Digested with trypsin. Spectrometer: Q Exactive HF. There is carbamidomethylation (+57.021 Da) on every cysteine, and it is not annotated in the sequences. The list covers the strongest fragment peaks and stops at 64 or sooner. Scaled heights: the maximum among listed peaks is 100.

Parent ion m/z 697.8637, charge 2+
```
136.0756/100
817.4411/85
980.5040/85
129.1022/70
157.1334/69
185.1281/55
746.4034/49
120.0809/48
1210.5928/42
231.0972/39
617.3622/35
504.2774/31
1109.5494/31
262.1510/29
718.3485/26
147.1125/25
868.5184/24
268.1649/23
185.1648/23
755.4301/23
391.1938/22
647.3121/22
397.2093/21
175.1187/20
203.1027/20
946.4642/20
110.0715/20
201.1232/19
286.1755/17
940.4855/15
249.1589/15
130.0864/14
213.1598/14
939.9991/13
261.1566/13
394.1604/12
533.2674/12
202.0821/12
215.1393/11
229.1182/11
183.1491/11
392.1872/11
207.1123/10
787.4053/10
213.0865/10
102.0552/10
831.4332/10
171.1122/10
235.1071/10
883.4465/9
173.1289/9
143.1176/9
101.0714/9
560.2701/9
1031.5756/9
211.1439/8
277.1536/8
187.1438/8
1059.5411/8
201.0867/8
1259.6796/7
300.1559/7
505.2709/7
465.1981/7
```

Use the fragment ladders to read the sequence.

Precursor m/z 697.8637, charge 2+, neutral mass 1393.713 Da.

Stepping through the y ions from the C-terminus, beginning from water plus a proton (19.018):
y1 175.1187: +156.1009 = R
y2 262.1510: +87.0323 = S
y3 391.1938: +129.0428 = E
y4 504.2774: +113.0836 = L/I
y5 617.3622: +113.0848 = L/I
y6 746.4034: +129.0412 = E
y7 817.4411: +71.0377 = A
y8 980.5040: +163.0629 = Y
y9 1109.5494: +129.0454 = E
y10 1210.5928: +101.0434 = T
Step from the last y ion to MH+: 184.13 = tentatively A + L/I, order unknown

b ladder, read from the N-terminal end, beginning with a proton (1.007):
b2 185.1281: +184.1208 = tentatively A + L/I, order unknown
b3 286.1755: +101.0474 = T

Combined: <184.1208>TEYAELLESR. These steps give only the mass of each gap. Any L could be I.

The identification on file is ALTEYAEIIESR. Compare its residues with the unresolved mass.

Gap 184.1208 -> AL (184.121)
The whole peptide comes to 1393.709 Da, against 1393.713 measured.

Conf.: 99%
Peak identities: imm. E at 102.0552, imm. Y at 136.0756, a2 at 157.1334, y1 at 175.1187, b2 at 185.1281, int LT-CO at 187.1438, int AE at 201.0867, int TE-CO at 203.1027, int YA-CO at 207.1123, int TE-H2O at 213.0865, int LT at 215.1393, int TE at 231.0972, int YA at 235.1071, y2 at 262.1510, b3-H2O at 268.1649, b3 at 286.1755, y3 at 391.1938, int TEY at 394.1604, b4-H2O at 397.2093, int TEYA at 465.1981, y4 at 504.2774, b5-H2O at 560.2701, y5 at 617.3622, y6 at 746.4034, y7 at 817.4411, y8 at 980.5040, y9 at 1109.5494, y10 at 1210.5928
Further peaks fit a co-eluting peptide: SKVETPIIYLDLANSNANK [z=3] - y1 at 147.1125, y2 at 261.1566, y5 at 533.2674, y6 at 647.3121, y7 at 718.3485, b7 at 755.4301, y8 at 831.4332, b8 at 868.5184, y9 at 946.4642, b9 at 1031.5756, y10 at 1059.5411, b11 at 1259.6796